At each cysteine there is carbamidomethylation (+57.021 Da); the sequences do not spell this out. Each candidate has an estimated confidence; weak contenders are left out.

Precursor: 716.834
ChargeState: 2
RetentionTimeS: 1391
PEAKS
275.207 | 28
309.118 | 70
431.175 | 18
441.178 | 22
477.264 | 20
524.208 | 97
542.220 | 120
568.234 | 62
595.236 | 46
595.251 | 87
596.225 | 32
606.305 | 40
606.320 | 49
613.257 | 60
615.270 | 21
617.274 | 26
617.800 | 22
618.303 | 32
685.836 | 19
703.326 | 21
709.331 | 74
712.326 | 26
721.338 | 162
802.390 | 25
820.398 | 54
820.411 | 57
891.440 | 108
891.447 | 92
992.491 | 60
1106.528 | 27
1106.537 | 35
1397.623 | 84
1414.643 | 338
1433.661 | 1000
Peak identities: 275.207 -> y2 +KK, 477.264 -> y4 +SD, 606.305 -> y5 +E, 721.338 -> y6 +D, 820.411 -> y7 +V, 891.440 -> y8 +A, 992.491 -> y9 +T, 1106.537 -> y10 +N, 617.800 -> y11^2+ +Q, 441.178 -> b4, 542.220 -> b5 +T, 613.257 -> b6 +A, 712.326 -> b7 +V, 703.326 -> y6-18, 802.390 -> y7-18, 309.118 -> b3-18, 524.208 -> b5-18, 595.251 -> b6-18, 596.225 -> b6-17, 431.175 -> internal VDES, 618.303 -> y11^2+ iso1
Best match: [Gln->pyro-Glu]-QSQNTAVDESDKK
ID confidence: 99%
Lower-ranked matches: none in contention
Modified residues: cyclisation to pyroglutamate on the N-terminus
Monoisotopic mass: 1431.6478 Da
Matched intensity: 38%
Bonds covered: 9 of 12
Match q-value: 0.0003
Precursor neutral mass: 1431.653 Da

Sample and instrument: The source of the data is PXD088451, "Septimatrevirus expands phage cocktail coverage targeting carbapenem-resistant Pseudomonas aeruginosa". Digested with trypsin. Recorded on timsTOF HT.